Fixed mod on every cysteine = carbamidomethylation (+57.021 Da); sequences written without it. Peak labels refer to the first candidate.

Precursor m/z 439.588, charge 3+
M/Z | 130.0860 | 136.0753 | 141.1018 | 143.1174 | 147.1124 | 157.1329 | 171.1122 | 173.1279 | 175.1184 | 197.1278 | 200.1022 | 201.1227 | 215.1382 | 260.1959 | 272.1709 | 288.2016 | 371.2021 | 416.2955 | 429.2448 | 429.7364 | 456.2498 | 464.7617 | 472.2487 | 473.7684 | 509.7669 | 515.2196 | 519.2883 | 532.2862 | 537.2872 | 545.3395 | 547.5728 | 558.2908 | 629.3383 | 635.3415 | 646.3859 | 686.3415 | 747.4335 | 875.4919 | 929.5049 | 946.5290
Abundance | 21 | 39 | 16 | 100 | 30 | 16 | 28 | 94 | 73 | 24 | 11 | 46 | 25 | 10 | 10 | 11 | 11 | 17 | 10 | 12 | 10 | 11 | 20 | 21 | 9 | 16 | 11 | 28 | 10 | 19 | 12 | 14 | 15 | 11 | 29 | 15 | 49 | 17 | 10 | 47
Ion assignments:
ion	m/z
y1 +K	147.1124
y3 +LR	416.2955
y4 +E	545.3395
y5 +T	646.3859
y6 +T	747.4335
y7 +Q	875.4919
y8 +A	946.5290
y8²⁺	473.7684
b2 +GL	171.1122
y1-NH3	130.0860
y7-H2O²⁺	429.2448
y7-NH3²⁺	429.7364
y8-NH3	929.5049
y8-H2O²⁺	464.7617
a2	143.1174
internal TV-CO	173.1279
internal LT-H2O	197.1278
internal AQ	200.1022
internal TV	201.1227
internal LT	215.1382
Possible identities:
- GLTVAQTTELRK: 0.99
Modified residues: none; Monoisotopic mass: 1315.7460 Da; Bond coverage: 8 of 11; Precursor neutral mass: 1315.742 Da; Order not fixed by the main ion series: G1-L2, T3-V4, L10-R11
Probably co-isolated: RVDTVDPPYPR (3+, m/z 438.90): y1 175.1184, y2 272.1709, b3 371.2021, b4 472.2487, y4 532.2862, y5 629.3383, b6 686.3415

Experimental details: Conditions of this sample: organism: Homo sapiens (ancient); material: dental calculus; extract: demineralized, SP3 protein extraction. The proteins underwent trypsin digestion. Data were collected on Q Exactive.